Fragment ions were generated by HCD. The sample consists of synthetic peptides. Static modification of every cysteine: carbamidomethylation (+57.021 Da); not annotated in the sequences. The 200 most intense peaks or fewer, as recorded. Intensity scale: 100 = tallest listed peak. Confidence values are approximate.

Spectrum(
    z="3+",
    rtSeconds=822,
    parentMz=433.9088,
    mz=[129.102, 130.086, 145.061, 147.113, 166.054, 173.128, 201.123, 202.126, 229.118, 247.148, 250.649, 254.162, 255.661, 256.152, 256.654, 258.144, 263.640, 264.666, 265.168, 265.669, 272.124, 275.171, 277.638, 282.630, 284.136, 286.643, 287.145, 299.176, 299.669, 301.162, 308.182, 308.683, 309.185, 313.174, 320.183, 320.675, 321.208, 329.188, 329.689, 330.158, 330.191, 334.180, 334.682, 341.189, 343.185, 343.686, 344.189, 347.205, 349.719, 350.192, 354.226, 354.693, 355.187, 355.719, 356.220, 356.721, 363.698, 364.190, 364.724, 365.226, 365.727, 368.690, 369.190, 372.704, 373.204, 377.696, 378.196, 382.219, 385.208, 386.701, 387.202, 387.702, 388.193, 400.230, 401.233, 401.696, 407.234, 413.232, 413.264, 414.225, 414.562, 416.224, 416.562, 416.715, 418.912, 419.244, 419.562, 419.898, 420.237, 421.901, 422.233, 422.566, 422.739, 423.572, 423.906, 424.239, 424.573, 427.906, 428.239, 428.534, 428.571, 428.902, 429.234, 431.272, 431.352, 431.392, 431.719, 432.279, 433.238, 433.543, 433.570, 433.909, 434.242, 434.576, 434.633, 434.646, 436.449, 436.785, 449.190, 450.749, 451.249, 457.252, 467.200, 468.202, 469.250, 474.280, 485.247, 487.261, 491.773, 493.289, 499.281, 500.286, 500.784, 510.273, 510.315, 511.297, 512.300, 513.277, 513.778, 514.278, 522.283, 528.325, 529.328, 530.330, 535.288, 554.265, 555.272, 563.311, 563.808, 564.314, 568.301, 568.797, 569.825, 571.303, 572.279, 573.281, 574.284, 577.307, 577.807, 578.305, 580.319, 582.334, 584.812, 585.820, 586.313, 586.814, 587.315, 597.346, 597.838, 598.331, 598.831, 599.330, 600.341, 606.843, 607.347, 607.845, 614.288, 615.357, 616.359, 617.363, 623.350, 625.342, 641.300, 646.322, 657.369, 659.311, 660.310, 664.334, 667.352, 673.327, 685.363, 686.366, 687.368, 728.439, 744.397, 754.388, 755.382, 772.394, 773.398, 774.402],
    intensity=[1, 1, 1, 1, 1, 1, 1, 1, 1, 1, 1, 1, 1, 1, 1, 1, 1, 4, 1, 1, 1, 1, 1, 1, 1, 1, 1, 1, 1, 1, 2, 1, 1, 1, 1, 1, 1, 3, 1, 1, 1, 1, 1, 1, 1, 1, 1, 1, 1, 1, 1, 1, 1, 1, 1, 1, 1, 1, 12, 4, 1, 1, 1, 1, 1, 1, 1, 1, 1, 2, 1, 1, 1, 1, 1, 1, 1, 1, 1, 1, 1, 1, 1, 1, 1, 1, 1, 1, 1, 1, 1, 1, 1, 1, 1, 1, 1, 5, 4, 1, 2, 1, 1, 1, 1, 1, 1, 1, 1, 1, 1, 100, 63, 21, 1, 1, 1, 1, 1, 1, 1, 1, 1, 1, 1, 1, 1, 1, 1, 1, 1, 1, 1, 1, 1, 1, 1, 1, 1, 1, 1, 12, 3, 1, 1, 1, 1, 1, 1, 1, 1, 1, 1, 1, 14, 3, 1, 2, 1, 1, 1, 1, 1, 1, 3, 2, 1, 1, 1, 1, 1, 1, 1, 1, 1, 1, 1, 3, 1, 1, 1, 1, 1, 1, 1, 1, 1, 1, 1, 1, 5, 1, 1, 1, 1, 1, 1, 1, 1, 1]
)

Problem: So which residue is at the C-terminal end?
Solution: Lysine, symbol K.

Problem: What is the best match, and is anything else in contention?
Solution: SGRVGDLSPRQK (near certain, 99%)

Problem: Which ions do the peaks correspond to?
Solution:
147.11,y1
275.17,y2
431.27,y3
528.33,y4
264.67,y4^2
615.36,y5
308.18,y5^2
728.44,y6
364.72,y6^2
422.23,y7^2
450.75,y8^2
500.29,y9^2
606.84,y11^2
145.06,b2
301.16,b3
400.23,b4
457.25,b5
572.28,b6
286.64,b6^2
685.36,b7
343.19,b7^2
772.39,b8
386.70,b8^2
513.28,b10^2
577.31,b11^2
129.10,y1-18
130.09,y1-17
258.14,y2-17
413.26,y3-18
510.32,y4-18
511.30,y4-17
256.15,y4-17^2
597.35,y5-18
598.33,y5-17
299.18,y5-18^2
299.67,y5-17^2
355.72,y6-18^2
413.23,y7-18^2
491.77,y9-17^2
569.83,y10-17^2
597.84,y11-18^2
284.14,b3-17
382.22,b4-18
554.27,b6-18
277.64,b6-18^2
667.35,b7-18
334.18,b7-18^2
754.39,b8-18
377.70,b8-18^2
568.30,b11-18^2
568.80,b11-17^2
657.37,a7
744.40,a8
427.91,p-18^3
433.91,p^3
173.13,int(LS-28)
201.12,int(LS)
229.12,int(DL)
254.16,int(PR)
272.12,int(VGD)
385.21,int(VGDL)
469.25,int(SPRQ)
202.13,int(LS) M+1
256.65,y4-17^2 M+1
265.17,y4^2 M+1
265.67,y4^2 M+2
287.15,b6^2 M+1
308.68,y5^2 M+1
309.19,y5^2 M+2
334.68,b7-18^2 M+1
343.69,b7^2 M+1
344.19,b7^2 M+2
356.22,y6-18^2 M+1
356.72,y6-18^2 M+2
365.23,y6^2 M+1
365.73,y6^2 M+2
378.20,b8-18^2 M+1
387.20,b8^2 M+1
387.70,b8^2 M+2
401.23,b4 M+1
422.74,y7^2 M+1
428.24,p-18^3 M+1
428.57,p-18^3 M+2
428.90,p-18^3 M+3
434.24,p^3 M+1
434.58,p^3 M+2
451.25,y8^2 M+1
500.78,y9^2 M+1
512.30,y4-17 M+1
513.78,b10^2 M+1
514.28,b10^2 M+2
529.33,y4 M+1
530.33,y4 M+2
555.27,b6-18 M+1
573.28,b6 M+1
574.28,b6 M+2
577.81,b11^2 M+1
578.31,b11^2 M+2
599.33,y5-17 M+1
607.35,y11^2 M+1
607.85,y11^2 M+2
616.36,y5 M+1
617.36,y5 M+2
686.37,b7 M+1
687.37,b7 M+2
773.40,b8 M+1
774.40,b8 M+2

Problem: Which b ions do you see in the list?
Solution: b2, b3, b4, b5, b6, b7, b8, b10 and b11.

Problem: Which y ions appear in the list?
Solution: y1, y2, y3, y4, y5, y6, y7, y8, y9 and y11.

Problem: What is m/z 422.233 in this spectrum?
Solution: m/z 422.233 is due to y7^2, that is, the last 7 residues (DLSPRQK), charge 2+.

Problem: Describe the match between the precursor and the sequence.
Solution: By calculation the m/z is 433.9091, which means an error of -0.7 ppm.